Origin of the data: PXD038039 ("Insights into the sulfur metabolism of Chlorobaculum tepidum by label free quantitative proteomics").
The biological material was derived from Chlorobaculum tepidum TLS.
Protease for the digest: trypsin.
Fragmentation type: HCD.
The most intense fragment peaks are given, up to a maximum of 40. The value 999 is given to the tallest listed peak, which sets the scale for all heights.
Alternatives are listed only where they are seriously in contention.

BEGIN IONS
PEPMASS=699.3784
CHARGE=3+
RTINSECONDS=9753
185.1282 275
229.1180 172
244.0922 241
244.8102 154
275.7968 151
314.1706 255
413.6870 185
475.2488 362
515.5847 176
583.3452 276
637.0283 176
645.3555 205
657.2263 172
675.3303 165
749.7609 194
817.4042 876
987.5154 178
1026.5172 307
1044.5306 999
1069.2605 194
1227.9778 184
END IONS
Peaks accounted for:
| m/z | ion |
|---|---|
| 185.1282 | b2 |
| 229.1180 | internal-EV |
| 244.0922 | internal-DQ |
| 314.1706 | b3 |
| 475.2488 | y4 |
| 583.3452 | b6 |
| 645.3555 | y6 |
| 817.4042 | y8 |
| 987.5154 | y10 |
| 1026.5172 | y11-H2O |
| 1044.5306 | y11 |
Assignment: ALEVGLIDQIGGLGDAVQEAK
Confidence in the match: very likely, 90%
Mods: none; Calculated mass: 2095.1161 Da; Mass error: -1.3 ppm; Explained intensity: 70%; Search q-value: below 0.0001; Stretches of unproven order: A1-L2, V4-L6, I7-I10, G12-L13, G14-D15, A16-V17, Q18-K21